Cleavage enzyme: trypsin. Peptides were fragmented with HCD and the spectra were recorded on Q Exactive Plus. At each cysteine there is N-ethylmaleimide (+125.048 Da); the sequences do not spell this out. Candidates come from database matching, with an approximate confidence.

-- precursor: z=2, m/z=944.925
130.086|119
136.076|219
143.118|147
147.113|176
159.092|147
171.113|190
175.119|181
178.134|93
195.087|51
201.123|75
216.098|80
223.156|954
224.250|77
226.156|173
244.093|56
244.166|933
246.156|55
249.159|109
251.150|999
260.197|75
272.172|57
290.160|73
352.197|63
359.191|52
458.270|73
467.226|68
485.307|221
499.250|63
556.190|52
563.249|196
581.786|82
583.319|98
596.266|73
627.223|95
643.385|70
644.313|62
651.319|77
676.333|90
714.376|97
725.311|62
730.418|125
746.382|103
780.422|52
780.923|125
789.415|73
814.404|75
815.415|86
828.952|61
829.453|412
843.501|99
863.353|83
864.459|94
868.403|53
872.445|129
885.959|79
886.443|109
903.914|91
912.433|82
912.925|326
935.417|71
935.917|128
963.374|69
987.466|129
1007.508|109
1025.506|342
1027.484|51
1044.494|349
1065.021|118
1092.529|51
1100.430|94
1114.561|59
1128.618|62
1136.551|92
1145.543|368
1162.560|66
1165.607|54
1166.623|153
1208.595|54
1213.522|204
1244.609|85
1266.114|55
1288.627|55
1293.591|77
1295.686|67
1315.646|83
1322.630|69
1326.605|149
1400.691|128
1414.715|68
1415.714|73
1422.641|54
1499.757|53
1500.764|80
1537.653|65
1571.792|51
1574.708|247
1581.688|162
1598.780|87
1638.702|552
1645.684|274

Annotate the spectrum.
147.113 -> y1, 244.166 -> y2, 359.191 -> y3, 563.249 -> y5, 676.333 -> y6, 789.415 -> y7, 1293.591 -> y10, 1422.641 -> y11, 1537.653 -> y12, 1638.702 -> y13, 251.150 -> b2, 352.197 -> b3, 467.226 -> b4, 596.266 -> b5, 725.311 -> b6, 1100.430 -> b8, 1213.522 -> b9, 1326.605 -> b10, 1645.684 -> b13, 130.086 -> y1-NH3, 226.156 -> y2-H2O, 499.250 -> y5-CH4SO, 1574.708 -> y13-CH4SO, 1581.688 -> b13-CH4SO, 223.156 -> a2, 912.925 -> precursor-CH4SO 2+, 935.917 -> precursor-H2O 2+

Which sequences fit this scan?
#1 HITDEECFILGM(ox)DPK	0.99

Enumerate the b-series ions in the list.
b2, b3, b4, b5, b6, b8, b9, b10 and b13.

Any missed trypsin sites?
None present.

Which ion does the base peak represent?
Ion b2 is the peak at m/z 251.150: the first 2 residues (HI), charge 1+.